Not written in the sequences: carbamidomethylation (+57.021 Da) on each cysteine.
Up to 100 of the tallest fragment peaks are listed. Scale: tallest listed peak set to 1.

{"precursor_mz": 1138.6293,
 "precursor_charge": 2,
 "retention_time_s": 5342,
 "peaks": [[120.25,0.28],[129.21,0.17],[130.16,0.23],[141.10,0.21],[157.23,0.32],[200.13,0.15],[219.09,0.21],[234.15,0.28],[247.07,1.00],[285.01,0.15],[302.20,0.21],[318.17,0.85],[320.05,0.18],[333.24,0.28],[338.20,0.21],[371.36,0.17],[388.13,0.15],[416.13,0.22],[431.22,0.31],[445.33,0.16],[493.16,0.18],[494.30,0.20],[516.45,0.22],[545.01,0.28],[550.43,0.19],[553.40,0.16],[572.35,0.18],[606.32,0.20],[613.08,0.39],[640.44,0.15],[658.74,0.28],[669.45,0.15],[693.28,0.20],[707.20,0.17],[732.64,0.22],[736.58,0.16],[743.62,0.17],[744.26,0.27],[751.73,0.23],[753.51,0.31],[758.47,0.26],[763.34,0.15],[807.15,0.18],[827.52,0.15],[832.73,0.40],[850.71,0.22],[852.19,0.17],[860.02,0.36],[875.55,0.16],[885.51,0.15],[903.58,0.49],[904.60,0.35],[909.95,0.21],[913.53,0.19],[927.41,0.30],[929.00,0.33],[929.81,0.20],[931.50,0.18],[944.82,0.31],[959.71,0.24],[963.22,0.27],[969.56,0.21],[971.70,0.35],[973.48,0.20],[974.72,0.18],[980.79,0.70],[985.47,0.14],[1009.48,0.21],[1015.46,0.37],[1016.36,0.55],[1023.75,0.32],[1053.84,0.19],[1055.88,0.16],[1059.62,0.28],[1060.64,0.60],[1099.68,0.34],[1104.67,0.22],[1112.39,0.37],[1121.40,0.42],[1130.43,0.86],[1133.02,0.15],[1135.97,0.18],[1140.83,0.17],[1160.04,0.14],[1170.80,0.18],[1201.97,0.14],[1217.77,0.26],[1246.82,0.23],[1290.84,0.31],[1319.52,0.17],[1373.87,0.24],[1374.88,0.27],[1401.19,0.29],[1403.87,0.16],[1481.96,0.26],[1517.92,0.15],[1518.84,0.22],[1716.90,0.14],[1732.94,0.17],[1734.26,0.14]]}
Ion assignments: 234.15 y2, 333.24 y3, 493.16 y4, 606.32 y5, 707.20 y6, 903.58 y8, 1059.62 y9, 1517.92 y13, 1732.94 y15, 1015.46 y18(2+), 247.07 b2, 318.17 b3, 431.22 b4, 1217.77 b11, 1373.87 b12, 130.16 y1-NH3, 885.51 y8-H2O, 640.44 b6-H2O, 969.56 b9-H2O, 219.09 a2, 516.45 a5, 1130.43 precursor-NH3(2+), 120.25 F immonium, 904.60 y8 isotope
Potential peptides:
1. VFALLNTDIMVRPVTLCVSK: almost certain
Chemical formula: C102H174N26O28S2
Bond coverage: 12 of 19
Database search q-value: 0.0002
Precursor neutral mass: 2275.244 Da
Residues the ladder does not order: V1-F2, N6-T7, D8-V11, P13-V14, S19-K20

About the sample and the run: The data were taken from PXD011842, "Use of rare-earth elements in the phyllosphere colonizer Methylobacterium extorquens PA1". The sample comes from Methylorubrum extorquens PA1. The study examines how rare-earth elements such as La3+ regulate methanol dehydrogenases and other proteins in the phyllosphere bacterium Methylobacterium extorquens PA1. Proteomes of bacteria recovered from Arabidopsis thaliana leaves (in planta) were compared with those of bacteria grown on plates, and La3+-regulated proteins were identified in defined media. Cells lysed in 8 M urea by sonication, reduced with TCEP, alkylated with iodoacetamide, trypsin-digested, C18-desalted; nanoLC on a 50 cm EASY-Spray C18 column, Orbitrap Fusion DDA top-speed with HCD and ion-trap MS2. Sample details: strain: PA1; material: bacterial cells. Peptides were produced with trypsin as the protease. For these measurements the instrument was Orbitrap Fusion and fragmentation was done by HCD. Expect fragment mass errors of up to 0.5 m/z.